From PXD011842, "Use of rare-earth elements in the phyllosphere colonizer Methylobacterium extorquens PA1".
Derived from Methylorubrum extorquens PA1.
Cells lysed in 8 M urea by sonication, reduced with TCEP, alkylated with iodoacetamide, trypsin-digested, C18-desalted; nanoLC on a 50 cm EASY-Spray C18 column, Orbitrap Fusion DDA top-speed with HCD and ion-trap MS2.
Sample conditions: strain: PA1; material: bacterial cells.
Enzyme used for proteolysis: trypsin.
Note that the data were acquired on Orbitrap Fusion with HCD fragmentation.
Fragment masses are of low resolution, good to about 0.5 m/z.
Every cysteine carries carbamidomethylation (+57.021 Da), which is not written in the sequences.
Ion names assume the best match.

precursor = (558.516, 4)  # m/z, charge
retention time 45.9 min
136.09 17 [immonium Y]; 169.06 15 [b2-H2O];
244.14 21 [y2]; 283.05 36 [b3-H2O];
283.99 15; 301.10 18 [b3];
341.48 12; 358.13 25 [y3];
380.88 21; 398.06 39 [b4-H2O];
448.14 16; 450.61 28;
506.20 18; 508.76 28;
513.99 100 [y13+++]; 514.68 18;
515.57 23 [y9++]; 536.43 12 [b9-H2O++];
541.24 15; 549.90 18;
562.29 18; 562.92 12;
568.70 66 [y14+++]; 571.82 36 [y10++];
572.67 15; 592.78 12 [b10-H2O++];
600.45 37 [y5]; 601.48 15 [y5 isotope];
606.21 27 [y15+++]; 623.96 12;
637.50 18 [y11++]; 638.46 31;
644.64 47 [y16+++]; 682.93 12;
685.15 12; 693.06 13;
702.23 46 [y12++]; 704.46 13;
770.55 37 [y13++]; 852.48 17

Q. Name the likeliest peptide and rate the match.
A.
  EGNDLYHEMIESNVNKNPK (0.99)

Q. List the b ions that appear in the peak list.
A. b3.

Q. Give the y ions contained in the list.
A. y2, y3, y5, y9, y10, y11, y12, y13, y14, y15 and y16.

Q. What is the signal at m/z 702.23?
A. The ion at m/z 702.23 is y12++, corresponding to the last 12 residues (EMIESNVNKNPK), charge 2+.